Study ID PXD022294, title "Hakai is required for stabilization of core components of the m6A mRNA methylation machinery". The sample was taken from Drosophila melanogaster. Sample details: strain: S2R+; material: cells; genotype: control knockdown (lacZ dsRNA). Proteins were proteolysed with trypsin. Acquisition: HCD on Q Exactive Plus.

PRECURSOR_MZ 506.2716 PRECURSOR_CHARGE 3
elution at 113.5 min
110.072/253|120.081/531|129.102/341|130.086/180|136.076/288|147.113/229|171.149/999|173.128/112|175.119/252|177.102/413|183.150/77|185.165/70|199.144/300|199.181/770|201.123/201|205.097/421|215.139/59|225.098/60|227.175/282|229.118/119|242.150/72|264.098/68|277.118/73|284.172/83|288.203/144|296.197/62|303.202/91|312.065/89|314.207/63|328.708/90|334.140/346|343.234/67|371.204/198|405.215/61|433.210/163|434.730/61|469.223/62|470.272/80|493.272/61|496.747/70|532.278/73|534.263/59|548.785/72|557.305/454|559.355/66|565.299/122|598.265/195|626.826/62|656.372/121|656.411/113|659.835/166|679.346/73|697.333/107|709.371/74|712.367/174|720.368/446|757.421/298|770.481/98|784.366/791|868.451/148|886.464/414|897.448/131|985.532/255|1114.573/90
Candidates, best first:
* VVGFEVETVSVSHK: 99%
Mods: none
Molecular formula: C68H109N17O22
Calculated mass: 1515.7933 Da
Error: -0.2 ppm
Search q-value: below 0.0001
Measured neutral mass: 1515.793 Da
Order not shown by the fragments: G3-F4
What each peak is:
110.072/253 imm H|120.081/531 imm F|129.102/341 y1-H2O|130.086/180 y1-NH3|136.076/288 ?|147.113/229 y1|171.149/999 a2|173.128/112 int TV-CO|175.119/252 ?|177.102/413 y3-H2O++|183.150/77 ?|185.165/70 ?|199.144/300 b2|199.181/770 ?|201.123/201 int TV|205.097/421 int GF|215.139/59 ?|225.098/60 int SH|227.175/282 ?|229.118/119 int EV|242.150/72 ?|264.098/68 ?|277.118/73 int FE|284.172/83 y2|288.203/144 ?|296.197/62 ?|303.202/91 ?|312.065/89 ?|314.207/63 ?|328.708/90 ?|334.140/346 int GFE|343.234/67 ?|371.204/198 y3|405.215/61 ?|433.210/163 int VGFE|434.730/61 y8-H2O++|469.223/62 ?|470.272/80 y4|493.272/61 y9++|496.747/70 ?|532.278/73 b5|534.263/59 ?|548.785/72 y10-H2O++|557.305/454 y5|559.355/66 ?|565.299/122 ?|598.265/195 ?|626.826/62 ?|656.372/121 y6|656.411/113 ?|659.835/166 y12++|679.346/73 ?|697.333/107 ?|709.371/74 y13++|712.367/174 ?|720.368/446 ?|757.421/298 y7|770.481/98 ?|784.366/791 ?|868.451/148 y8-H2O|886.464/414 y8|897.448/131 ?|985.532/255 y9|1114.573/90 y10